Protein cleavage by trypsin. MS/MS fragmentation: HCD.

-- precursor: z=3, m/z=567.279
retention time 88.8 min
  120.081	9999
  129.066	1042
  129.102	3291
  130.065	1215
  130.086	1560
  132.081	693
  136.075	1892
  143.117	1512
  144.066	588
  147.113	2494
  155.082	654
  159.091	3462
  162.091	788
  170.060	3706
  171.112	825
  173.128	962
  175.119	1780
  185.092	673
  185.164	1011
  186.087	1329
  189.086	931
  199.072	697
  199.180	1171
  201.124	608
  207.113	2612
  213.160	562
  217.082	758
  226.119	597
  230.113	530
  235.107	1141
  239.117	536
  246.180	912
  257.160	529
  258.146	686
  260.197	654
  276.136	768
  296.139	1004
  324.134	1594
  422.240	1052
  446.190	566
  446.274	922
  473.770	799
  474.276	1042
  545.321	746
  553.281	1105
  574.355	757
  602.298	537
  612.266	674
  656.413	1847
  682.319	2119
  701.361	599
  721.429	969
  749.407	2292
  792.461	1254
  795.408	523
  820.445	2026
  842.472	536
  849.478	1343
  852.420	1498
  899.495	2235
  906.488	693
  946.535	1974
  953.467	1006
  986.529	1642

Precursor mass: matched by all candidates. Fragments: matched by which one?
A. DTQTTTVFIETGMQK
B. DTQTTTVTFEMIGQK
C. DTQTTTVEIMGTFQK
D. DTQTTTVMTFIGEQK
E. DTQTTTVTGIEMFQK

Choice E (DTQTTTVTGIEMFQK).

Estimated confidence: 99%
Assignments: 120.081 = F immonium; 129.102 = y1-H2O; 130.086 = y1-NH3; 147.113 = y1; 189.086 = a2; 199.072 = b2-H2O; 217.082 = b2; 257.160 = y2-H2O; 258.146 = y2-NH3; 422.240 = y3; 446.190 = b4; 553.281 = y4; 682.319 = y5; 795.408 = y6; 852.420 = y7; 953.467 = y8